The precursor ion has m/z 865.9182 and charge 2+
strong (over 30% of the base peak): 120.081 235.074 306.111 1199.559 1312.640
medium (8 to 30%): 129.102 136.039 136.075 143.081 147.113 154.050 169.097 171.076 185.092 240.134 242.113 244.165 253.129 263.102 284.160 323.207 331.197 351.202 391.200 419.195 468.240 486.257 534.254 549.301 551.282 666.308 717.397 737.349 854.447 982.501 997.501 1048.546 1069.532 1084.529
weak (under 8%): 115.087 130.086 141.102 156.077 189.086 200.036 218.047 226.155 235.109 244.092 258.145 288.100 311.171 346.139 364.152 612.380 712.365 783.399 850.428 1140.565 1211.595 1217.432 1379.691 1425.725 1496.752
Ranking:
- SM[+15.9949]AILN[+0.9840]SFIADQFEK (high)
Precursor mass error: -0.8 ppm; Share of listed intensity explained: 55%; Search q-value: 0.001; Precursor neutral mass: 1729.822 Da
Assigned peaks: 120.081 [imm. F], 129.102 [y1-H2O], 130.086 [y1-NH3], 147.113 [y1], 171.076 [b2-CH4SO], 235.074 [b2], 235.109 [internal SF], 242.113 [b3-CH4SO], 244.092 [internal DQ], 258.145 [y2-H2O], 288.100 [b3-H2O], 306.111 [b3], 391.200 [a4], 419.195 [b4], 534.254 [y4-NH3], 551.282 [y4], 666.308 [y5], 737.349 [y6], 850.428 [y7], 997.501 [y8], 1084.529 [y9], 1199.559 [y10], 1312.640 [y11], 1425.725 [y12], 1496.752 [y13]

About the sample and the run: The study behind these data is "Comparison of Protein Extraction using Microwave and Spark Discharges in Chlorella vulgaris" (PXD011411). The biological source of the sample is Chlorella vulgaris. Recorded for this sample: material: whole cells; treatment: spark discharge; extract: pellet; time: directly processed. Protease used: trypsin. Fragmentation: HCD; instrument: Q Exactive.